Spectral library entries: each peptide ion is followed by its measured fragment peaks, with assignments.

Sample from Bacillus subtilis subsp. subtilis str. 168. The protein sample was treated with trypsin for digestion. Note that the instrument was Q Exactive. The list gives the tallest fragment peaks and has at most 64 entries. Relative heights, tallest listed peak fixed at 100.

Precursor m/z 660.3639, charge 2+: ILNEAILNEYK
102.056;7.68 (imm E)
110.072;21.61
120.081;68.02
129.066;4.96
129.102;24.12 (y1-H2O)
130.087;19.25 (y1-NH3)
136.076;29.83 (imm Y)
143.118;9.79
147.113;34.89 (y1)
157.134;17.43
159.076;5.12
170.118;6.12
171.113;8.94
175.119;5.15
185.129;4.76
193.097;13.75
197.129;10.16
199.071;3.52
199.181;100.00 (a2)
210.335;8.89
210.360;9.69
215.139;88.28
216.098;9.99
218.151;6.12
225.125;5.41
226.083;8.45
227.175;34.45 (b2)
228.135;16.86
233.165;22.49
243.134;19.29
244.094;40.16
244.165;4.13
294.181;7.03
308.162;7.65
310.176;17.53 (y2)
315.131;20.09 (internal NEA)
326.172;10.53
329.184;7.71
339.165;5.69 (internal LNE-H2O)
341.218;11.79 (b3)
347.193;5.45
357.177;10.29 (internal LNE)
365.182;12.47
383.194;17.41
401.203;4.51
411.186;10.26
428.213;14.28 (internal LNEA)
439.219;3.89 (y3)
459.225;6.77
541.296;7.64 (b5)
553.262;18.80 (y4)
556.340;3.96
635.308;11.39
666.345;35.62 (y5)
748.381;4.25
779.431;24.45 (y6)
805.413;53.91
850.465;35.16 (y7)
918.497;6.66
975.513;26.95
979.507;13.67 (y8)
1076.555;44.17
1093.556;39.62 (y9)
1206.642;5.59 (y10)
Posterior probability: 99%

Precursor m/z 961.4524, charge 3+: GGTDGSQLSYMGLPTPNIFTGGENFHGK
101.072;5.54 (imm Q)
110.072;13.54 (imm H)
120.081;13.31 (imm F)
129.103;12.44 (y1-H2O)
136.076;23.25 (imm Y)
147.113;12.31 (y1)
157.134;4.88
170.093;5.83
171.113;28.69 (internal GL)
181.097;8.14 (internal PT-H2O)
184.108;10.89 (internal PN-CO)
198.087;5.63 (b3-H2O)
199.108;29.25 (internal PT)
200.139;7.84
204.134;12.65 (y2)
212.103;92.63 (internal PN)
216.098;14.50 (b3)
224.041;6.69
227.102;8.72
243.136;6.19
251.101;8.75 (internal SY)
256.165;9.45
297.192;10.50
302.152;7.43 (internal MGL)
313.114;9.51 (b4-H2O)
323.183;8.64 (y3-H2O)
325.187;43.87 (internal PNI)
341.194;25.05 (y3)
352.131;8.34 (internal YMG)
370.137;11.61 (b5-H2O)
388.147;10.13 (b5)
410.203;10.45 (internal PTPN)
421.150;7.71
439.162;20.31 (internal SYMG)
442.302;11.39
457.172;10.97 (b6-H2O)
472.259;7.60 (internal PNIF)
488.258;5.57 (y4)
523.287;14.29 (internal PTPNI)
552.247;6.34
567.218;5.61
585.226;6.99 (b7-H2O)
602.302;7.94 (y5)
698.309;7.35 (b8-H2O)
788.367;12.49 (y7)
808.395;16.53 (y15 2+)
845.390;50.93 (y8)
925.495;9.28
946.439;61.57 (y9)
948.428;8.27
966.427;7.39 (b10)
1004.469;4.81
1075.499;5.24 (y10-H2O)
1093.508;93.26 (y10)
1154.488;11.82 (b12)
1206.602;6.82 (y11)
1249.550;7.82 (b13-H2O)
1268.569;5.18
1320.616;11.06 (y12)
1417.678;100.00 (y13)
1419.700;10.47
1598.756;9.49 (y15-NH3)
1615.776;51.42 (y15)
1617.812;5.05
Posterior probability: 99%

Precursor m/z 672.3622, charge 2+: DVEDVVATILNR
102.056;10.88 (imm E)
104.403;3.16
137.647;3.43
150.445;3.11
152.599;3.57
156.077;3.08
169.134;9.44
173.056;10.94
175.119;11.44 (y1)
185.165;3.49
187.108;100.00 (a2)
197.129;8.28
201.123;3.76
211.669;7.56
211.693;5.30
215.103;51.56 (b2)
227.066;4.26 (internal ED-H2O)
240.133;4.89
245.076;9.21 (internal ED)
251.317;4.07
289.161;6.12 (y2)
302.097;22.56
312.177;15.60
326.134;3.56 (b3-H2O)
344.146;16.97 (b3)
402.247;9.99 (y3)
413.162;3.68
459.172;40.60 (b4)
515.331;4.84 (y4)
530.245;4.93 (a5)
558.242;12.43 (b5)
616.380;25.68 (y5)
687.413;48.44 (y6)
786.487;62.65 (y7)
885.547;11.05 (y8)
939.681;3.85
1000.583;10.99 (y9)
1047.561;6.63
1129.617;10.41 (y10)
Posterior probability: 99%